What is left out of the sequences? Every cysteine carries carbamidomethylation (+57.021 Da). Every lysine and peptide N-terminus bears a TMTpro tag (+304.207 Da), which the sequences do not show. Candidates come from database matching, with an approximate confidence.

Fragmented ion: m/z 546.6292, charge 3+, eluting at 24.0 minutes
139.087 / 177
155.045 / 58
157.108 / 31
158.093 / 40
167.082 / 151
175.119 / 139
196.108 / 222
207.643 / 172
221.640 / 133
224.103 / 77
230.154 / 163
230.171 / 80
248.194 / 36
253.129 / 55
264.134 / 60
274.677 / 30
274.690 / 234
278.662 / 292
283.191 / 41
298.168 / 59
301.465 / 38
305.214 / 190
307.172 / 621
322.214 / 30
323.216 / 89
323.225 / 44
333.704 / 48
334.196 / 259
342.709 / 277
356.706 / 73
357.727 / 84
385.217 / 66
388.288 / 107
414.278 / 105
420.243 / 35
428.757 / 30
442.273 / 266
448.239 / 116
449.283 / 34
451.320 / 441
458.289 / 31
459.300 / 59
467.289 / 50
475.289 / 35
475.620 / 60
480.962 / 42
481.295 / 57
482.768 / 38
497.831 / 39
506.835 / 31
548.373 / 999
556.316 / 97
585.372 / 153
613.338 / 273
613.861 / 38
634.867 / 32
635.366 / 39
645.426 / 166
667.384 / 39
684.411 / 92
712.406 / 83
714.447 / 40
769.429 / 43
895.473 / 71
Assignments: [(221.640, "b1²⁺"), (274.690, "y2²⁺"), (278.662, "b2²⁺"), (298.168, "b3-H2O²⁺"), (305.214, "intact tag"), (307.172, "b3²⁺"), (323.216, "y3²⁺"), (356.706, "b4²⁺"), (357.727, "y4-H3PO4²⁺"), (385.217, "b5²⁺"), (414.278, "a1"), (442.273, "b1"), (448.239, "b7-H3PO4²⁺"), (451.320, "y1"), (548.373, "y2"), (556.316, "b2"), (613.338, "b3"), (645.426, "y3"), (684.411, "a4"), (712.406, "b4"), (714.447, "y4-H3PO4"), (769.429, "b5"), (895.473, "b7-H3PO4")]
Proposed peptides:
#1 HNGVGGS(ph)PPK	99%
Mods: phosphorylation on S7
Precursor mass error: +4.5 ppm
Share of listed intensity explained: 59%
Bond coverage: 8 of 9
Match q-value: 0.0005
Protein match: Paired amphipathic helix protein Sin3a (Sin3a, Q60520)
Position in protein: 855-864
Taxon: Mus musculus
Precursor neutral mass: 1636.866 Da
Residues the ladder does not order: G6-S7

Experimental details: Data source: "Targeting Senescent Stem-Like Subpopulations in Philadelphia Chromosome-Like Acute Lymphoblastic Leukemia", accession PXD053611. Material from Mus musculus was analysed. The sample: run type: fraction series; material: leukemia cells from xenograft; health: CRLF2-rearranged Ph-like B-cell acute lymphoblastic leukemia; treatment: ruxolitinib in vivo; extract: TiO2 phosphopeptide enrichment; mixed channels: ruxolitinib 0, 3, 7, 28, 56 days in two xenograft models; fraction: 15. enzyme=trypsin. Spectra were acquired by HCD fragmentation; the instrument was Q Exactive HF.